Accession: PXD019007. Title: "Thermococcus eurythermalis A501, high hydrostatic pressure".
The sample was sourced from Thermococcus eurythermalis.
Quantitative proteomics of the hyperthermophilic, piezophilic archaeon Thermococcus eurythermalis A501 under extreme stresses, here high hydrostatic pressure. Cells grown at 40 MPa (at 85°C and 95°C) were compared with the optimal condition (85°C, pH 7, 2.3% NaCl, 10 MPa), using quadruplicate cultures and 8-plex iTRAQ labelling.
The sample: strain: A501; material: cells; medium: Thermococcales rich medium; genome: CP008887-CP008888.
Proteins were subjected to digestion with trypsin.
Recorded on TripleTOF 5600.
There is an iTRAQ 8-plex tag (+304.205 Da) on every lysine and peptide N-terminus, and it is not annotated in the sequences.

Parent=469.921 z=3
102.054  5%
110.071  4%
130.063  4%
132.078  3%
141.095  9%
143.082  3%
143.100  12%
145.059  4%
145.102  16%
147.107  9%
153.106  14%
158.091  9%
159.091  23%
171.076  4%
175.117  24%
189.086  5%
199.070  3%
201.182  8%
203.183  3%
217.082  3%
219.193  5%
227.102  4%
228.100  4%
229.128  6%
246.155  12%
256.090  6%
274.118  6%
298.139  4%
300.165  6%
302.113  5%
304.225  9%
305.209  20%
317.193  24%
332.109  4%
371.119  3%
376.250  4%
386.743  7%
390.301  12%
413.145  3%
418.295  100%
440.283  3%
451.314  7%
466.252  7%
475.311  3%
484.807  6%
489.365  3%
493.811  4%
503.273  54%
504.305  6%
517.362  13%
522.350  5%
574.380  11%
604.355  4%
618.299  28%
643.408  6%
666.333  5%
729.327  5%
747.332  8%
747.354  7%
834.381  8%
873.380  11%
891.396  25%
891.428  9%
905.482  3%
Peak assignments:
- 175.12: y1 +R
- 246.16: y2 +A
- 317.19: y3 +A
- 503.27: y4 +W
- 618.30: y5 +D
- 747.33: y6 +E
- 834.38: y7 +S
- 891.40: y8 +G
- 418.30: b1 +L
- 517.36: b2 +V
- 574.38: b3 +G
- 905.48: b6 +SED
- 158.09: y1-NH3
- 229.13: y2-NH3
- 300.17: y3-NH3
- 729.33: y6-H2O
- 873.38: y8-H2O
- 643.41: b4-H2O
- 390.30: a1
- 489.37: a2
- 143.08: int. AA
- 145.06: int. GS
- 189.09: int. SE-CO
- 199.07: int. SE-H2O
- 217.08: int. SE
- 274.12: int. DW-CO
- 302.11: int. DW
- 332.11: int. SED
- 102.05: imm E
- 159.09: imm W
- 305.21: intact tag
Top hit: LVGSEDWAAR (prob. 99%)
Modifications: only the fixed ones
Cleavages seen: 9 of 9
Organism: Thermococcus eurythermalis
Residues the ladder does not order: none